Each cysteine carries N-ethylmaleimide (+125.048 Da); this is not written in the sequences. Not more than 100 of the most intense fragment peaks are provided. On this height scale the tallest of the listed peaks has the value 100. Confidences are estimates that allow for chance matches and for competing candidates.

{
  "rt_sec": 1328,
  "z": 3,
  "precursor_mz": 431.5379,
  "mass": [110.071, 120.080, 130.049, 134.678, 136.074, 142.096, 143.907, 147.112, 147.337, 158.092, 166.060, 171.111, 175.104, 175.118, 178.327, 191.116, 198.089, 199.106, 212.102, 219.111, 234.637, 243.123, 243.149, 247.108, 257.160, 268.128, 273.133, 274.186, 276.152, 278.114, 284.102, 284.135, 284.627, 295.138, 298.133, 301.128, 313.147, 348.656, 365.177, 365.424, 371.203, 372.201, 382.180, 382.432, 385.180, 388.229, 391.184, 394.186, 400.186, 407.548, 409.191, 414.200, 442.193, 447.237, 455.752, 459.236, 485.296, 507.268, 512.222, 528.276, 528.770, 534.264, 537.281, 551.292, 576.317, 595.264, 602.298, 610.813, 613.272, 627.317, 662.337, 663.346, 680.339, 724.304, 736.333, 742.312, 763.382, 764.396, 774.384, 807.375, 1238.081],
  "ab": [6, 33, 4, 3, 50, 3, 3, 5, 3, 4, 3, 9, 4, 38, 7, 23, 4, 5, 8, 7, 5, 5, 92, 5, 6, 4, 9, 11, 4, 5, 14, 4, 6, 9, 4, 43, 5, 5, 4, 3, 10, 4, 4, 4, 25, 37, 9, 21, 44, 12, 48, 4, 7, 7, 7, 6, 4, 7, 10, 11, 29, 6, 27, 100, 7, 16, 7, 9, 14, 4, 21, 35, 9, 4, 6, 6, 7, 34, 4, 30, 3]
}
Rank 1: YHPNTEYNVR - 99%
Modifications: none | Molecular formula: C57H81N17O18 | Calculated monoisotopic mass: 1291.5945 Da | Precursor mass error: -2.1 ppm | Explained intensity: 37% | Bonds covered: 7 of 9 | Neutral mass: 1291.592 Da | Specificity: one end was not made by the enzyme | Order not shown by the fragments: Y1-H2, P3-N4
Annotation:
551.292,y4
136.074,imm. Y
301.128,b2
175.118,y1
388.229,y3
595.264,b5-H2O
613.272,b5
274.186,y2
371.203,y3-NH3
512.222,b4
680.339,y5
295.138,internal-PNT-H2O
273.133,a2
442.193,internal-PNTE
110.071,imm. H
742.312,b6
534.264,y4-NH3
257.160,y2-NH3
313.147,internal-PNT
298.133,b5-H2O++
158.092,y1-NH3
724.304,b6-H2O
276.152,y4++

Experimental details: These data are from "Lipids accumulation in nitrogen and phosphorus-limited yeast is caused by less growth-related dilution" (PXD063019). Species in the dataset: Yarrowia lipolytica and Rhodotorula toruloides. Sample conditions: strain: IFO0880; material: cells; method: label-free data-dependent acquisition, Orbitrap Fusion Lumos. Digested with trypsin. Fragmentation used: HCD.